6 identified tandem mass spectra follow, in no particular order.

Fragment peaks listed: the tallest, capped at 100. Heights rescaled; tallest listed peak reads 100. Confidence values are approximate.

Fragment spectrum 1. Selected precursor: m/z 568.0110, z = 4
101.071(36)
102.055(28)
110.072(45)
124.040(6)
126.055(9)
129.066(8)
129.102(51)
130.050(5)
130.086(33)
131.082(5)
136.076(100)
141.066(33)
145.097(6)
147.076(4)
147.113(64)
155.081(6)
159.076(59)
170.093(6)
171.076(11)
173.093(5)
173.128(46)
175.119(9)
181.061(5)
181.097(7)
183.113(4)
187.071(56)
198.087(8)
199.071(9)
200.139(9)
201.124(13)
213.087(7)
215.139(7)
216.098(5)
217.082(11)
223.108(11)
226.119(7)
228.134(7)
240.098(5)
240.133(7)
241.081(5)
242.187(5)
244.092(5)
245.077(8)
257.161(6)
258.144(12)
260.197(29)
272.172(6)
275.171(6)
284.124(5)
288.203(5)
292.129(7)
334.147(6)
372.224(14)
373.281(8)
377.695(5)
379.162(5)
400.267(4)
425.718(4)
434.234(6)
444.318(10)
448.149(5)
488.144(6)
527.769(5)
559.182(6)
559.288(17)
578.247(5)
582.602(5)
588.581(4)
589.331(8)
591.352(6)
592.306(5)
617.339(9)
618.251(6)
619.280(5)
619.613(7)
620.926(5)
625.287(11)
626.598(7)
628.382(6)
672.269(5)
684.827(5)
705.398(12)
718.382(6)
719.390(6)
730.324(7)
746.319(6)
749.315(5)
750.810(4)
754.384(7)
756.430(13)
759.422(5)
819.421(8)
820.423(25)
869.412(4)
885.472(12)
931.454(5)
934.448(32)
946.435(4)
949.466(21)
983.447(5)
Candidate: QSYQEQHSANINDHENVQK (very likely, 90%)
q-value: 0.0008
Fragment matches: immonium Y 136.076; y1+ 147.113; y1-H2O+ 129.102; immonium H 110.072; a1+ 101.071; y1-NH3+ 130.086; immonium E 102.055; y2-NH3+ 258.144; b2-NH3+ 199.071; b2-H2O+ 198.087; y6+ 754.384; y2+ 275.171; y2-H2O+ 257.161; b5-H2O+ 618.251; y6++ 377.695; b10-H2O++ 578.247; b3+ 379.162; y12++ 684.827; b13-H2O++ 749.315; y8+ 983.447; b2+ 216.098; y7+ 869.412

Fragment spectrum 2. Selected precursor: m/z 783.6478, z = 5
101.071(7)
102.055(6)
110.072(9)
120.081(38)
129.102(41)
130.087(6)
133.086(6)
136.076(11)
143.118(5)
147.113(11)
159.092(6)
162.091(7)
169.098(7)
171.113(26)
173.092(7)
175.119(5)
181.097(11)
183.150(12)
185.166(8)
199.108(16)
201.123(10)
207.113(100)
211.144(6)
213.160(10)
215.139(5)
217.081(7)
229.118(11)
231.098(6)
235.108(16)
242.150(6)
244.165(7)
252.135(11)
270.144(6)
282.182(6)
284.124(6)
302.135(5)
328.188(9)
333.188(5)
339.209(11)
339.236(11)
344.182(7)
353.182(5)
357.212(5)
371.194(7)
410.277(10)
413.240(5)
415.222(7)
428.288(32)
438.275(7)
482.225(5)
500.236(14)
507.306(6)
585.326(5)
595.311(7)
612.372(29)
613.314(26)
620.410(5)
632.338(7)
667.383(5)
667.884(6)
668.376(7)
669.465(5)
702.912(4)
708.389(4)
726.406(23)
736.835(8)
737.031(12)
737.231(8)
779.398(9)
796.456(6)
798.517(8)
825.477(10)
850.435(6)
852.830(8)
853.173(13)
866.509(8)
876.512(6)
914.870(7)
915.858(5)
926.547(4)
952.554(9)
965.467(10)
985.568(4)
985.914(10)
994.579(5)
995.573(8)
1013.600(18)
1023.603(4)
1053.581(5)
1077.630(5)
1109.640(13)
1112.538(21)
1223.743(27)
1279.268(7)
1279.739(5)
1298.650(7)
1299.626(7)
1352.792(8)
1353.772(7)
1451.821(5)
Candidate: SFPTATEIIVLDAPLKPAIKEEVVEPLSQELKPALK (very likely, 90%)
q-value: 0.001
Fragment matches: a2+ 207.113; y1-H2O+ 129.102; immonium F 120.081; y4+ 428.288; y11++ 612.372; y11+ 1223.743; y9+ 1013.600; b2+ 235.108; internal PTATE 500.236; y20++ 1109.640; y34^5 isotope 737.031; y1+ 147.113; internal PTA-H2O 252.135; y4-H2O+ 410.277; internal VLD 328.188; y26+++ 952.554; y12+ 1352.792; y34^5 2nd isotope 737.231; y34^5 736.835; y9-H2O+ 995.573; y23+++ 852.830; y7+ 798.517; internal ATEI 415.222; y12-NH3++ 668.376; y25+++ 914.870; internal TEI 344.182; internal QEL 371.194; immonium Q 101.071; internal DAP 284.124; y12-H2O++ 667.884; immonium E 102.055; y1-NH3+ 130.087; y9++ 507.306; y24+++ 876.512; internal PTA 270.144; internal APL 282.182; internal QEL-H2O 353.182; internal PLKPAI 620.410; y6+ 669.465; internal ATE 302.135; y13+ 1451.821; y27+++ 985.568

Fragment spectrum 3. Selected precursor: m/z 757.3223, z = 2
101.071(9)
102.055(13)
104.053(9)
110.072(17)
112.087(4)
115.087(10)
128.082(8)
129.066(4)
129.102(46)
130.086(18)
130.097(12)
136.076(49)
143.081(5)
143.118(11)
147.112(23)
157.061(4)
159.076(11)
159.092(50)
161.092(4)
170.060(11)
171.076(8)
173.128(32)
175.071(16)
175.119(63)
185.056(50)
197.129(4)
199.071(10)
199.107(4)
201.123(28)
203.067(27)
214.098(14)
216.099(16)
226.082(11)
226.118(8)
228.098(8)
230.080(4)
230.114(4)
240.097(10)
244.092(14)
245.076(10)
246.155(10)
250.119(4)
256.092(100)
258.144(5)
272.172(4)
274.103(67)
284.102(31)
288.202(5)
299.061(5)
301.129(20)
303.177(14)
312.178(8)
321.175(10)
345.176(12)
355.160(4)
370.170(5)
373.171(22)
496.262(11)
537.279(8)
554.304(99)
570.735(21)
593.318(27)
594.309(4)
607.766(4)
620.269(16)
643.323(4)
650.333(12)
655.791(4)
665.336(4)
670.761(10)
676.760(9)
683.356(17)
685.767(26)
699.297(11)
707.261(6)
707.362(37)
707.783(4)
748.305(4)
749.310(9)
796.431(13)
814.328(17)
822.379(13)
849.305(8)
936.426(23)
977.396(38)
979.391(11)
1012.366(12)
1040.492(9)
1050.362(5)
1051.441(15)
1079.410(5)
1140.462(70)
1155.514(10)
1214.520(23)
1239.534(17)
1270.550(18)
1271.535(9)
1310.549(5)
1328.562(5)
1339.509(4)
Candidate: NEDDDELEPGPQR (near certain, 99%)
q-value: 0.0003
Fragment matches: y5+ 554.304; y1+ 175.119; y11+ 1270.550; y6+ 683.356; a2+ 216.099; b2+ 244.092; y2+ 303.177; y7+ 796.431; immonium E 102.055; b2-H2O+ 226.082; y10+ 1155.514; immonium Q 101.071; y9+ 1040.492; y5-NH3+ 537.279; immonium R-NH3 112.087; precursor-H2O++ 748.305; b12+ 1339.509; y6-H2O+ 665.336

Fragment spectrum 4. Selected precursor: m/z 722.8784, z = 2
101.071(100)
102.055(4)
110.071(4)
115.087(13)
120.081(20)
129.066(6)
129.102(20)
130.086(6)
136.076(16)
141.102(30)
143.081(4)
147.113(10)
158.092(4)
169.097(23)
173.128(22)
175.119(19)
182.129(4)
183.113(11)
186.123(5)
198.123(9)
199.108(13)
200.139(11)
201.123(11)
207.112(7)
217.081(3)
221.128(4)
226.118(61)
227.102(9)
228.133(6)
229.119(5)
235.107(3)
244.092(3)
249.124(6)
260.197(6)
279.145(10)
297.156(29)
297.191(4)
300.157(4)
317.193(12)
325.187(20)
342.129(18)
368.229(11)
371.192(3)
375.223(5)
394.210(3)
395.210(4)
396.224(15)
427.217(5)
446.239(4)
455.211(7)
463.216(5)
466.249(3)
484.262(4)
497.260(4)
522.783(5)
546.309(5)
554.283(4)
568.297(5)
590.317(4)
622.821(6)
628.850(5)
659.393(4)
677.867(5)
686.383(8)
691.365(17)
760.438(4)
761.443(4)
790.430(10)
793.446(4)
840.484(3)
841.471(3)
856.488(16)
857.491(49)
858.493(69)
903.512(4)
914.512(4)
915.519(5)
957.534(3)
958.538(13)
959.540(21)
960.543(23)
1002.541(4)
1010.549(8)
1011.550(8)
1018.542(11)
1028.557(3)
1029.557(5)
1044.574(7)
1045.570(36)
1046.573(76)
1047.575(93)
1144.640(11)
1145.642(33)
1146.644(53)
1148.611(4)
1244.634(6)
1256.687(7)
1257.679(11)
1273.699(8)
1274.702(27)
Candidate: TVPEDLVTTDQVK (very likely, 90%)
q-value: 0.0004
Fragment matches: immonium Q 101.071; a2+ 173.128; y1-H2O+ 129.102; y6+ 691.365; y9+ 1018.542; b2+ 201.123; b2-H2O+ 183.113; y7+ 790.430; y1+ 147.113; y11+ 1244.634; y1-NH3+ 130.086; y11++ 622.821; b4+ 427.217; y5+ 590.317; y8+ 903.512; immonium E 102.055

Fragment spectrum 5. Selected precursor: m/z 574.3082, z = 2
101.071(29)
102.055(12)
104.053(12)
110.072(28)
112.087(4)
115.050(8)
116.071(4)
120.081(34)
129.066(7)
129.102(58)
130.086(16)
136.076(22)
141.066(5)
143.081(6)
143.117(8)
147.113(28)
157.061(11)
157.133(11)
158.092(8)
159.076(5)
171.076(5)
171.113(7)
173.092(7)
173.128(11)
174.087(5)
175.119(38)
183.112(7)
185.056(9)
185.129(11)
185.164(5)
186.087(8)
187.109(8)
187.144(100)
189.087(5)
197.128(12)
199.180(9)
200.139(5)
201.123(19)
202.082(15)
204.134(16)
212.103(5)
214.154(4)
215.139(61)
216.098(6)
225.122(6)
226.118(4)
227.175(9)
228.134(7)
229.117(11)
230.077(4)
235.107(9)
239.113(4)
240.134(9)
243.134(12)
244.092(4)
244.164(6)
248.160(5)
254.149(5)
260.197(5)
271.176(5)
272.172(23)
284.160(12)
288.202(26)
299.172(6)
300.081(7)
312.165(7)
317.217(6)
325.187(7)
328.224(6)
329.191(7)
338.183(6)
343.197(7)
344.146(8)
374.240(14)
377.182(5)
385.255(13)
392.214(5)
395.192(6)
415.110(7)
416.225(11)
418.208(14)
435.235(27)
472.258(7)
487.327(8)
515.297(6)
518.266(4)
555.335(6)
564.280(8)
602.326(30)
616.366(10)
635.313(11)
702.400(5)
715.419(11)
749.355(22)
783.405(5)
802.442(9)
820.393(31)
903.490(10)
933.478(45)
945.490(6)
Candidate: TILANAEPYR (near certain, 99%)
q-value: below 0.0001
Fragment matches: a2+ 187.144; b2+ 215.139; y8+ 933.478; y1+ 175.119; y7+ 820.393; y3+ 435.235; immonium Y 136.076; y6+ 749.355; y3-NH3+ 418.208; immonium E 102.055; b2-H2O+ 197.128; y5+ 635.313; y1-NH3+ 158.092; y4+ 564.280; y2+ 338.183; internal LAN 299.172; b3+ 328.224; immonium R-NH3 112.087

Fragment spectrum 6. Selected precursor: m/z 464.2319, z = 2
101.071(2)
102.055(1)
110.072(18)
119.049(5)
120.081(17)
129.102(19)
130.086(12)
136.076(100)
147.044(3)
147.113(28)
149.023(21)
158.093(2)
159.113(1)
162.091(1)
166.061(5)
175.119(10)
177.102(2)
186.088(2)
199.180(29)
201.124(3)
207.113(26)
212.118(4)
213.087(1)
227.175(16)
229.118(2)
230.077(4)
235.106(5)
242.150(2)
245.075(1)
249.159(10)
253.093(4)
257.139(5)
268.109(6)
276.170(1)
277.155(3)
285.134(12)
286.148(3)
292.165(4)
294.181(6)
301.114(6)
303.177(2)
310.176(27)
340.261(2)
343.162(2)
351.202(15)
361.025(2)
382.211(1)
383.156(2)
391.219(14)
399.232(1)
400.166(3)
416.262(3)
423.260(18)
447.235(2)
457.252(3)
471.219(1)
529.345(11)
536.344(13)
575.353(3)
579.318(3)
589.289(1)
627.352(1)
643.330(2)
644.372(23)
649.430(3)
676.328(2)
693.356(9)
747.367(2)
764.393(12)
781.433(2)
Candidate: YANM[Oxidation]LATK (very likely, 95%)
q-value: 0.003
Fragment matches: immonium Y 136.076; y1+ 147.113; a2+ 207.113; y1-H2O+ 129.102; y7+ 764.393; y1-NH3+ 130.086; y6+ 693.356; b2+ 235.106; y5+ 579.318; y6-NH3+ 676.328; y7-NH3+ 747.367

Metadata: In terms of species, the sample is from Drosophila melanogaster. Protease for the digest: trypsin. The fragmentation method was HCD, and the measurements were made on Q Exactive.